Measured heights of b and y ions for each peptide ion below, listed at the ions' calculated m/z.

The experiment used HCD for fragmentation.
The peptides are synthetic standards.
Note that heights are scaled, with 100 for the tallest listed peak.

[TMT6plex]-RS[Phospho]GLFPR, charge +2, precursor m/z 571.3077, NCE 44
175.119[100] [y1]
272.172[50] [y2]
362.191[6] [b4++]
386.271[27] [b1]
419.240[15] [y3]
532.324[7] [y4]
589.346[29] [y5]

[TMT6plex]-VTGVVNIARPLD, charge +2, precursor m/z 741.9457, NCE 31
329.239[100] [b1]
430.286[29] [b2]
487.308[18] [b3]
500.283[30] [y4]
571.320[16] [y5]
586.376[35] [b4]
684.404[5] [y6]
685.445[24] [b5]
798.447[13] [y7]
799.488[39] [b6]
897.515[8] [y8]
912.572[14] [b7]
983.609[20] [b8]
996.584[3] [y9]
1053.605[6] [y10]
1154.653[10] [y11]

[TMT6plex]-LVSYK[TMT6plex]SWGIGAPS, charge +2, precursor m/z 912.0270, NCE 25
203.103[9] [y2]
343.254[3] [b1]
442.323[3] [b2]
501.267[1] [y6]
661.897[5] [b7++]
690.408[5] [b8++]
692.418[1] [b4]
746.950[23] [b9++]
775.461[14] [b10++]
810.979[100] [b11++]
859.506[3] [b12++]
1049.676[2] [b5]
1322.787[1] [b7]
1381.731[2] [y11]

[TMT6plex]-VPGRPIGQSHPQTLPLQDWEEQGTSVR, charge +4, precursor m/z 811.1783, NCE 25
566.660[67] [b14+++]
629.865[67] [b10++]
717.734[33] [b18+++]
772.871[67] [y13++]
776.390[67] [y7]
849.486[100] [b14++]

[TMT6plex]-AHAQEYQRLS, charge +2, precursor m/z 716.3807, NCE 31
301.207[47] [b1]
383.706[8] [b5++]
438.266[25] [b2]
509.303[15] [b3]
529.267[16] [b7++]
566.281[26] [y9++]
607.317[100] [b8++]
637.362[12] [b4]
663.859[68] [b9++]
666.357[21] [y5]
766.405[25] [b5]
795.400[8] [y6]
923.458[13] [y7]
929.468[7] [b6]
994.495[26] [y8]
1131.554[35] [y9]